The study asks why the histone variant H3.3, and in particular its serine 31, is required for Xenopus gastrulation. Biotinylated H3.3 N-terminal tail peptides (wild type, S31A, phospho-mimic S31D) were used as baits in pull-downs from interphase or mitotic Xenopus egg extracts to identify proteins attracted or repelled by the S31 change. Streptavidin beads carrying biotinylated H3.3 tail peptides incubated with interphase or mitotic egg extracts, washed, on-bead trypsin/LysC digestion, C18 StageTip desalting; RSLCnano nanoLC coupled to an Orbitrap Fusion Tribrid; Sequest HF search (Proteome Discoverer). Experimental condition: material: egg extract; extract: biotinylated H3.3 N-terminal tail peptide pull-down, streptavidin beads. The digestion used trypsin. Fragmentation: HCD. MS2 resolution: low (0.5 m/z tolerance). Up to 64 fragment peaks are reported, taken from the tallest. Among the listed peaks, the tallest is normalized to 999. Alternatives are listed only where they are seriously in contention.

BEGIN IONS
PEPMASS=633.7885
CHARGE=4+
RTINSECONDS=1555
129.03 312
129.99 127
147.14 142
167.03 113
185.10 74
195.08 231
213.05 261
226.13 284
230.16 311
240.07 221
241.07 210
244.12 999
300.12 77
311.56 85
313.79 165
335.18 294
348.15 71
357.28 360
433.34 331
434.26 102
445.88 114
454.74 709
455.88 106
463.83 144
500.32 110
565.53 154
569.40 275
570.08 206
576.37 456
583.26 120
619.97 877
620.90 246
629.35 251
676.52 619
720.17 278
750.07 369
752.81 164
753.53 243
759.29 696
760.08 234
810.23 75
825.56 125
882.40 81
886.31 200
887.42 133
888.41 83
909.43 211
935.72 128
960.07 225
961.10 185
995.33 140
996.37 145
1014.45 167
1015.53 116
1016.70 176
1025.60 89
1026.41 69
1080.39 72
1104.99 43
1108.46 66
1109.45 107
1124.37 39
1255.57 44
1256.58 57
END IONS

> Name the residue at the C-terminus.
Lysine, written K.

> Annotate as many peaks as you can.
y1-H2O at 129.03, y1 at 147.14, y2-H2O at 230.16, b4 2+ or y4 2+ at 244.12, b5 2+ at 300.12, b3 at 357.28, b7 2+ at 433.34, y10 2+ at 576.37, precursor-H2O 4+ at 629.35, y13 2+ at 752.81, y14-H2O 2+ at 825.56, y15 2+ at 886.31, y9 at 1014.45, y9 iso1 at 1015.53

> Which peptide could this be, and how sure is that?
EVKELYCYFCCHSNVEVHTTK (98%)

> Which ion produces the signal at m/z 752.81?
It is y13 2+ at m/z 752.81: the last 13 residues (FCCHSNVEVHTTK), charge 2+.

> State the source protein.
Glycosyltransferase family 92 protein (XB5947713.L, A0A1L8F5Z1), residues 84 to 104.

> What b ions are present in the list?
b3, b5 and b7.

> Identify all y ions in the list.
y1, y9, y10, y13 and y15.